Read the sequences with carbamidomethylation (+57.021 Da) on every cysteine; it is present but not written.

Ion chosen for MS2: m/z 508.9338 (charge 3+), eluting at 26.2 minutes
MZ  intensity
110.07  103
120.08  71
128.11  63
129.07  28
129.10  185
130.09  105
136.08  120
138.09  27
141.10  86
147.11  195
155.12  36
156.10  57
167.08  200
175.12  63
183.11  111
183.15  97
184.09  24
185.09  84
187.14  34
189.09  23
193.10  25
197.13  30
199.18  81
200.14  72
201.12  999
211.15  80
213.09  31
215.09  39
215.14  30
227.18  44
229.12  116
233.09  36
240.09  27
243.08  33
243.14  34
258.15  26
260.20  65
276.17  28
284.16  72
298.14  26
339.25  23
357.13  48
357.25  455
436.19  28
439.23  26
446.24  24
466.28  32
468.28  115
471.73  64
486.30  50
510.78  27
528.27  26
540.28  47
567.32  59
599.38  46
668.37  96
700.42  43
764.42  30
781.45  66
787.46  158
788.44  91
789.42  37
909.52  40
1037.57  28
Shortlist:
  EMNIQQLTTYRK (high)
Mods: none | Chemical formula: C65H109N19O21S | Monoisotopic mass: 1523.7766 Da | Error: +1.9 ppm | Bond coverage: 7 of 11 | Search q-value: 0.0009 | From protein: Calretinin (Calb2, Q08331) | Protein's organism: Mus musculus | Order not fixed by the main ion series: E1-I4, Y10-R11
Fragment assignments:
- y1-H2O+, 129.10
- y1-NH3+, 130.09
- immonium Y, 136.08
- y1+, 147.11
- a2+, 233.09
- b2-H2O+, 243.08
- y4++, 284.16
- b3-H2O+, 357.13
- y3+, 466.28
- y8-NH3++, 510.78
- y4+, 567.32
- y5+, 668.37
- y6-NH3+, 764.42
- y6+, 781.45
- y7+, 909.52
- y8+, 1037.57

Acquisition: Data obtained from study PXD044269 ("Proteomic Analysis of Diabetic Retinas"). Sample from Mus musculus. The study asks how diabetes changes the retinal proteome and O-glycoproteome in mice. Retinas from streptozotocin-induced diabetic and vehicle-treated control mice were taken 12 weeks after injection and analysed by global GeLC-MS/MS proteomics, with a separate O-glycan enriched workflow. Recorded for this sample: strain: C57BL/6J; material: retina; extract: global proteome (no glycan enrichment). Proteolytic enzyme: trypsin. Spectra were acquired by HCD fragmentation; the instrument was LTQ Orbitrap Velos.